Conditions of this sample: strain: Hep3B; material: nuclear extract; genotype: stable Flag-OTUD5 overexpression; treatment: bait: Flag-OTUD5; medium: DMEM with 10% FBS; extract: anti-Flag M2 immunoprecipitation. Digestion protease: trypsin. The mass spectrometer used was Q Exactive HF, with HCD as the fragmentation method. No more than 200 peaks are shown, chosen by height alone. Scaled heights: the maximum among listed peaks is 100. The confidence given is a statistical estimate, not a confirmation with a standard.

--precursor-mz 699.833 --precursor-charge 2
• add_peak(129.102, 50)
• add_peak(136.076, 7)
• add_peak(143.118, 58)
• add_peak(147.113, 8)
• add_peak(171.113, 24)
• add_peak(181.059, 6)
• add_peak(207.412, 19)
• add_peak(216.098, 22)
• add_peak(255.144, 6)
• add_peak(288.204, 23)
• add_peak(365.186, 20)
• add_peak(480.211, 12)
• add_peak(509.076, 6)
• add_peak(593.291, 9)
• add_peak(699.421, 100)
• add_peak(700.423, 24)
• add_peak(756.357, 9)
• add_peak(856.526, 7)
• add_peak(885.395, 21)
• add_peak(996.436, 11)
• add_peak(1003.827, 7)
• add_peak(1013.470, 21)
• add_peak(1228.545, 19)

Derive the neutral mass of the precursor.
Take the m/z, subtract 1.00728, multiply what remains by 2, and you get 1397.651 Da.

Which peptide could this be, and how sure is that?
AVSQQEYLDSMK
Confidence in the match: 0.99

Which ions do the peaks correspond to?
y(1) = 147.113; y(3) = 365.186; y(4) = 480.211; y(5) = 593.291; y(6) = 756.357; y(7) = 885.395; y(8) = 1013.470; y(10) = 1228.545; b(2) = 171.113; y(1)-H2O = 129.102; y(8)-NH3 = 996.436; a(2) = 143.118; int(SQ) = 216.098; imm. Y = 136.076

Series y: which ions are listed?
y1, y3, y4, y5, y6, y7, y8 and y10.

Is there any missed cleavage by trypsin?
Missed cleavages: none.